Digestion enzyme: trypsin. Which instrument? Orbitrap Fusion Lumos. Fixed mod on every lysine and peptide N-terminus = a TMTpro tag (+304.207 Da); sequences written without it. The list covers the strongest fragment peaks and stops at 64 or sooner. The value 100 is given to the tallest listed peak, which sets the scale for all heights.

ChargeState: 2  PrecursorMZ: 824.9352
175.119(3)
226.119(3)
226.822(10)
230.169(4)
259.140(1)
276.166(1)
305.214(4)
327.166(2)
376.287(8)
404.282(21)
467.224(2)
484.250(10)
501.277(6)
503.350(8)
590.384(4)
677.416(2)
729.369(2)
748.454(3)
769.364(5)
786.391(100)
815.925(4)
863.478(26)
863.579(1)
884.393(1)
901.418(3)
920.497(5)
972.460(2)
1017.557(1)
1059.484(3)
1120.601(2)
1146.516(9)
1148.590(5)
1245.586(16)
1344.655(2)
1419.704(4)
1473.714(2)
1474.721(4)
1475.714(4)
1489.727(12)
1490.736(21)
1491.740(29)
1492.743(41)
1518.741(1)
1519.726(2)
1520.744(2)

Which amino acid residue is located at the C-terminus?
Arginine, written R.

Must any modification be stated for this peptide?
Nope.

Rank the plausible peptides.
{"VVSSADGPMPQTR": "almost certain, 99%"}

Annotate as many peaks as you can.
  175.119 y1+
  226.119 PQ internal
  259.140 y2-NH3+
  276.166 y2+
  305.214 intact tag
  327.166 PQT internal
  376.287 a1+
  404.282 b1+
  484.250 y4-NH3+
  501.277 y4+
  503.350 b2+
  590.384 b3+
  677.416 b4+
  729.369 y6+
  748.454 b5+
  769.364 y7-NH3+
  786.391 y7+
  815.925 precursor-H2O++
  863.478 b6+
  884.393 y8-NH3+
  901.418 y8+
  920.497 b7+
  972.460 y9+
  1017.557 b8+
  1059.484 y10+
  1120.601 a9+
  1146.516 y11+
  1148.590 b9+
  1245.586 y12+

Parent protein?
Elongation factor Tu (tuf, Q6MJ00), residues 105 to 117.

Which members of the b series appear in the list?
b1, b2, b3, b4, b5, b6, b7, b8 and b9.

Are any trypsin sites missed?
No missed sites.